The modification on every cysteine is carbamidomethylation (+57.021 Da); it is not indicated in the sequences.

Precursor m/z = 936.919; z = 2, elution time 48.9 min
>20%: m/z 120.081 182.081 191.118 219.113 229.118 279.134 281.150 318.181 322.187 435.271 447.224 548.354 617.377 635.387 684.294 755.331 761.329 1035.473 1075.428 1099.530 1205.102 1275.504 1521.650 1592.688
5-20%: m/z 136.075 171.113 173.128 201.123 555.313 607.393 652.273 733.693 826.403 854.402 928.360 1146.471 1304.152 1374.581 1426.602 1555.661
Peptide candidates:
* AFVEFEDPRDAEDAVY	very likely, 90%
Modifications: none
Theoretical neutral mass: 1871.8214 Da
Matched intensity: 50%
Cleavages seen: 7 of 15
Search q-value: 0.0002
Protein match: Serine/arginine-rich splicing factor 1 (SRSF1, Q07955)
Neutral mass: 1871.823 Da
Peak identities: {"y9+": 1035.473, "b2+": 219.113, "b14+": 1592.688, "int(PRDAED)": 684.294, "b3+": 318.181, "a2+": 191.118, "immonium F": 120.081, "b13+": 1521.650, "y1+": 182.081, "b4+": 447.224, "int(VE)": 229.118, "y2+": 281.150, "b13++": 761.329, "immonium Y": 136.075, "y12+": 1426.602, "int(AV)": 171.113, "y13+": 1555.661, "int(VE-CO)": 201.123}

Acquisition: This sample is of Homo sapiens origin. Digest: chymotrypsin. Acquisition details: instrument Q Exactive, fragmentation HCD.